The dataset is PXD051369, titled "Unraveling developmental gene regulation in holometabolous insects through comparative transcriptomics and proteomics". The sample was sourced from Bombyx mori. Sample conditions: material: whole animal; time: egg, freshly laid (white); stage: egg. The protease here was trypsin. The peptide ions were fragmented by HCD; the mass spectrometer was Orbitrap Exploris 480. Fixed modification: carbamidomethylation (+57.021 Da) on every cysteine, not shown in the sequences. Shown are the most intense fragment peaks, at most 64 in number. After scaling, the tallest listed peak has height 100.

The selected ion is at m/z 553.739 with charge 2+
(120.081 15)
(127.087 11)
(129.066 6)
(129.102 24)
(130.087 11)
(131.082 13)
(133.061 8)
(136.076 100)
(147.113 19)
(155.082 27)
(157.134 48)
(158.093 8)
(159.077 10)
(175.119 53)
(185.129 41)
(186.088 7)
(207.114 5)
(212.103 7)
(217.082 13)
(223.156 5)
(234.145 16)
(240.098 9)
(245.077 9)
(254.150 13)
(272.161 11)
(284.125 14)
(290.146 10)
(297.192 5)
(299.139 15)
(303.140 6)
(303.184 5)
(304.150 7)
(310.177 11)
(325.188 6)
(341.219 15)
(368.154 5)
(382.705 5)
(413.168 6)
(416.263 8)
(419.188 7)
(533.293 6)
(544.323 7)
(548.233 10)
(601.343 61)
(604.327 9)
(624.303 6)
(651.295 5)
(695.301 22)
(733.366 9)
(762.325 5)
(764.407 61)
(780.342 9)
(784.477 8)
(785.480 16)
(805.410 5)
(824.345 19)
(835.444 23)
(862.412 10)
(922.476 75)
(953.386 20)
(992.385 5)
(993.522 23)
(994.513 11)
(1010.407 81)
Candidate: DEEEAMNLR
Conf.: strong
PTMs: none; Formula: C43H71N13O19S; Calculated mass: 1105.4710 Da; Cleavages seen: 5 of 8; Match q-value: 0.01; Precursor neutral mass: 1105.463 Da
Matched peaks: y1 (175.119) | a2 (217.082) | y7 (862.412) | y6 (733.366) | y5 (604.327) | b2 (245.077) | y1-NH3 (158.093) | y4 (533.293)
Looks chimeric with: LASAYGQLQR (2+, m/z 553.80): b2 (185.129) | b3 (272.161) | y3 (416.263) | y4 (544.323) | y5 (601.343) | y6 (764.407) | y7 (835.444) | y8 (922.476)